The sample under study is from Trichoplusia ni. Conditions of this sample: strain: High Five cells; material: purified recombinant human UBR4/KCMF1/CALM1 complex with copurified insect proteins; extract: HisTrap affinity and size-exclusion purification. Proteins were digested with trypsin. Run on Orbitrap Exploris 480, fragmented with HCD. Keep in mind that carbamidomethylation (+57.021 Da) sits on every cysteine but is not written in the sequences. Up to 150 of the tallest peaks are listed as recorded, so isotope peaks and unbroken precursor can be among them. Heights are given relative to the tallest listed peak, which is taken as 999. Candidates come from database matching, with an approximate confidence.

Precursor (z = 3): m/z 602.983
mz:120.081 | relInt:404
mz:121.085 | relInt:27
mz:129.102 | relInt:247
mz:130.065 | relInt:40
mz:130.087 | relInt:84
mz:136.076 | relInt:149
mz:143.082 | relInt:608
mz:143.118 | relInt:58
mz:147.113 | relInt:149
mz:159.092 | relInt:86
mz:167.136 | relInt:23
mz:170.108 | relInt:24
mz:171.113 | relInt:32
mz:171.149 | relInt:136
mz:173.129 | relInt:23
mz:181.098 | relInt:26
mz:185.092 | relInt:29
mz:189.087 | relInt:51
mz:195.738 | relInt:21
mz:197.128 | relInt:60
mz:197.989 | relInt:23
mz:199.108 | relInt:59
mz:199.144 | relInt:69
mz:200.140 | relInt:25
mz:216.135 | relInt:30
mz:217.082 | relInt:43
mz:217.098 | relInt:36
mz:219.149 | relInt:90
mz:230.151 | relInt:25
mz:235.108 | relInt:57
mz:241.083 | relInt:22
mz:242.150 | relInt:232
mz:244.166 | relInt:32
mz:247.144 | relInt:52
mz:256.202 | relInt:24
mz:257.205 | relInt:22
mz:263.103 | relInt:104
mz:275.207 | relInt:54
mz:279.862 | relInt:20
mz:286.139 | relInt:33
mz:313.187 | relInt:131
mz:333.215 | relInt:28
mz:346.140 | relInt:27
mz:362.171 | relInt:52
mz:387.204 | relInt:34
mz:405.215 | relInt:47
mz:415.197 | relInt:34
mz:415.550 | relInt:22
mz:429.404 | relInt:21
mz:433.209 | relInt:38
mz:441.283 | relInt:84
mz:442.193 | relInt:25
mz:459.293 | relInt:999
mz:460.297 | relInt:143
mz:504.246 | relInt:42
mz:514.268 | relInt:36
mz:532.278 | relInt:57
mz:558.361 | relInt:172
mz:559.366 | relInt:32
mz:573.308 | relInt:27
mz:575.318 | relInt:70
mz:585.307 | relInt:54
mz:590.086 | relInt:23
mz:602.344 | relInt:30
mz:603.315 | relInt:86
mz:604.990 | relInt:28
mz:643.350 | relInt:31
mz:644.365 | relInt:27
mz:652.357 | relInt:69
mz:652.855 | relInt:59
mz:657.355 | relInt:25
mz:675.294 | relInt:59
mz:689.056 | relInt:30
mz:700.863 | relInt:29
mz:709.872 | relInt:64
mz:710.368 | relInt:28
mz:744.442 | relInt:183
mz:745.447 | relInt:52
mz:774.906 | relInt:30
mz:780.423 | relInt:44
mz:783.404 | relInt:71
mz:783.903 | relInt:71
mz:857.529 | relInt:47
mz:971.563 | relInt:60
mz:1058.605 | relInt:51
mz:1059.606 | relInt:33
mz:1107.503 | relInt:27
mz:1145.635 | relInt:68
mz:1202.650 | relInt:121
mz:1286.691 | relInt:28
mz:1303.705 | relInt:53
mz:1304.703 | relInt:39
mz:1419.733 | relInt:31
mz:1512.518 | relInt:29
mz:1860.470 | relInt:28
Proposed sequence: (+43.01)-VVFDTGSSNLWVPSKK
Conf.: 85%
Not ruled out: something unlisted (15%)
Mods: carbamylation on the N-terminus | Calculated monoisotopic mass: 1805.9312 Da | Explained intensity: 73% | Bond coverage: 14 of 15 | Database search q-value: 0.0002 | Species: Trichoplusia ni | Neutral mass: 1805.927 Da | Residues the ladder does not order: P13-S14
Peak identities:
120.081 imm(F)
121.085 imm(F) M+1
129.102 y1-H2O+
130.087 y1-NH3+
143.082 b1+
147.113 y1+
159.092 imm(W)
185.092 int. PS
189.087 int. DT-CO
197.128 int. VP
216.135 int. SK
217.082 int. DT
219.149 int. VF-CO
230.151 y4++
235.108 int. FD-CO
242.150 b2+
247.144 int. VF
263.103 int. FD
275.207 y2+
313.187 int. PSK
362.171 int. VFD
441.283 y4-H2O+
459.293 y4+
460.297 y4+ M+1
504.246 b4+
558.361 y5+
559.366 y5+ M+1
643.350 y12-H2O++
652.357 y12++
652.855 y12++ M+1
700.863 y13-H2O++
709.872 y13++
710.368 y13++ M+1
744.442 y6+
745.447 y6+ M+1
783.404 y14++
783.903 y14++ M+1
857.529 y7+
971.563 y8+
1058.605 y9+
1059.606 y9+ M+1
1145.635 y10+
1202.650 y11+
1286.691 y12-NH3+
1303.705 y12+
1304.703 y12+ M+1